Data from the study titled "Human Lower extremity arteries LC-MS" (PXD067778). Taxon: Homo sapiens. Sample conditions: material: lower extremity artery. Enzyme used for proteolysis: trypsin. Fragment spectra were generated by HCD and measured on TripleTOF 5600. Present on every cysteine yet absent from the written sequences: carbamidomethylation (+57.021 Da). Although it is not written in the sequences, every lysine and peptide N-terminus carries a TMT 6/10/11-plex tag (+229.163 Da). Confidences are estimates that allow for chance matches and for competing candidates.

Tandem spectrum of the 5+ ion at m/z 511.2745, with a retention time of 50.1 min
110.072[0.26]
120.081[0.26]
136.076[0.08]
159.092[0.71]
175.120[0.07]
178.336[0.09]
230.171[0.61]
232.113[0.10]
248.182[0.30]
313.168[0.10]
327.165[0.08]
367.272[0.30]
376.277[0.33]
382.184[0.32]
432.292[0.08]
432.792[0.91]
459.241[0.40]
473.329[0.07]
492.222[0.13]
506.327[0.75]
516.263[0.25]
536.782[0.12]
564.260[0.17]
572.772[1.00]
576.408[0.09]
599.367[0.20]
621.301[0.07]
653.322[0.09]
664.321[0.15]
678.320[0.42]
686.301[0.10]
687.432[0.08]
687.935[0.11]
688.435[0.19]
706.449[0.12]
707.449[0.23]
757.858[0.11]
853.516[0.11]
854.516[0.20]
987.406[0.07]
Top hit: NDGHYRGDPNWFMKK (prob. 0.99)
Molecular formula: C107[13C]12H177N28[15N]3O29S
Monoisotopic mass: 2551.3363 Da
Mass error: -0.1 ppm
Bonds covered: 10 of 14
Protein's organism: Homo sapiens
Neutral mass: 2551.336 Da
Assigned peaks:
110.072[0.26] imm H
120.081[0.26] imm F
136.076[0.08] imm Y
159.092[0.71] imm W
175.120[0.07] unknown
178.336[0.09] unknown
230.171[0.61] tag ion
232.113[0.10] unknown
248.182[0.30] unknown
313.168[0.10] unknown
327.165[0.08] b4++
367.272[0.30] y2++
376.277[0.33] y1
382.184[0.32] b8+++
432.292[0.08] unknown
432.792[0.91] y3++
459.241[0.40] b2
473.329[0.07] unknown
492.222[0.13] internal YRGD
506.327[0.75] y4++
516.263[0.25] b3
536.782[0.12] unknown
564.260[0.17] b8-NH3++
572.772[1.00] b8++
576.408[0.09] unknown
599.367[0.20] y5++
621.301[0.07] b9++
653.322[0.09] b4
664.321[0.15] unknown
678.320[0.42] b10++
686.301[0.10] unknown
687.432[0.08] unknown
687.935[0.11] unknown
688.435[0.19] unknown
706.449[0.12] unknown
707.449[0.23] unknown
757.858[0.11] unknown
853.516[0.11] unknown
854.516[0.20] unknown
987.406[0.07] unknown